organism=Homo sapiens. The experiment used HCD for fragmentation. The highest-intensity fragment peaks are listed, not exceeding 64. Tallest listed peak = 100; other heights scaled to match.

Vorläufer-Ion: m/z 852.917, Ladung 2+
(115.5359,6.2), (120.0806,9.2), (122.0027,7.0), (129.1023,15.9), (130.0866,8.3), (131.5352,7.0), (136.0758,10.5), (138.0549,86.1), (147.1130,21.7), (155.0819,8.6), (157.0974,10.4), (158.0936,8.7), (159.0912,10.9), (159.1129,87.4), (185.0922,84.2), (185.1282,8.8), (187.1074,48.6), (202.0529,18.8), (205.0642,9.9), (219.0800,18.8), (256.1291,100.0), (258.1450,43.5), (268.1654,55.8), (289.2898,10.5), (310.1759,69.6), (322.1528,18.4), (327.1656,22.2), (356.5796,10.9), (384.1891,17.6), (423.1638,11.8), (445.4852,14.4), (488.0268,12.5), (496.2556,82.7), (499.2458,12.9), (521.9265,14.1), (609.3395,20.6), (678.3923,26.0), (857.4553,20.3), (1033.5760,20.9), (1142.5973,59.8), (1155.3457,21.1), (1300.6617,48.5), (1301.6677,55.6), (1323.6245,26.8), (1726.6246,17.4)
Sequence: SVAM(ox)GTGDITFLWYK (confident, 99%)
Modifications: oxidation on M4; Theoretical neutral mass: 1703.8229 Da; Intensity explained: 49%; Protein: Fc receptor-like protein 1 (FCRL1, Q96LA6); Protein positions: 135-149; Species: Homo sapiens; Neutral mass: 1703.819 Da; Order not shown by the fragments: S1-V2, G5-T6, G7-I9, T10-F11
Identified fragments: 120.0806 [immonium F]; 129.1023 [y1-H2O]; 130.0866 [y1-NH3]; 136.0758 [immonium Y]; 147.1130 [y1]; 159.0912 [immonium W]; 159.1129 [a2]; 187.1074 [b2]; 205.0642 [internal-M(ox)G]; 219.0800 [internal-AM(ox)]; 258.1450 [b3]; 310.1759 [y2]; 496.2556 [y3]; 609.3395 [y4]; 857.4553 [y6]; 1142.5973 [y9]; 1300.6617 [y11]; 1301.6677 [y11+i]